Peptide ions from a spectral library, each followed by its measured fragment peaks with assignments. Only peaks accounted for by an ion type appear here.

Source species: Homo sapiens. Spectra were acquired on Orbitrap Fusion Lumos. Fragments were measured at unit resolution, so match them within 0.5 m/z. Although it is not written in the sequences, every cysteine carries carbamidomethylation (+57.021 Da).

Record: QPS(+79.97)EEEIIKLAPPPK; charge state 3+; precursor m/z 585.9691
129.12 715 y1-H2O
209.08 162 b2-NH3
226.20 182 b2 or y2-H2O
244.22 276 y2
341.21 452 y3
375.80 338 y7++
438.32 999 y4
439.47 182 y4 M+1
509.31 417 y5
579.98 942 parent-H2O+++
618.10 153 y11++
622.41 335 y6
682.64 122 y12++
750.56 416 y7
863.59 261 y8
Est. probability: 0.99

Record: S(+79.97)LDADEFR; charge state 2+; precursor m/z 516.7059
120.08 119 imm F
175.24 137 y1
183.09 138 b2-H3PO4
298.15 608 b3-H3PO4
322.18 303 y2
369.18 110 b4-H3PO4
396.21 32 b3
451.37 313 y3
467.77 394 parent-H3PO4++
566.29 451 y4
567.45 78 y4 M+1
637.35 853 y5
734.43 91 y6-H2O
735.45 27 y6-H2O M+1
752.35 999 y6
753.33 51 y6 M+1
865.45 157 y7
Est. probability: 0.99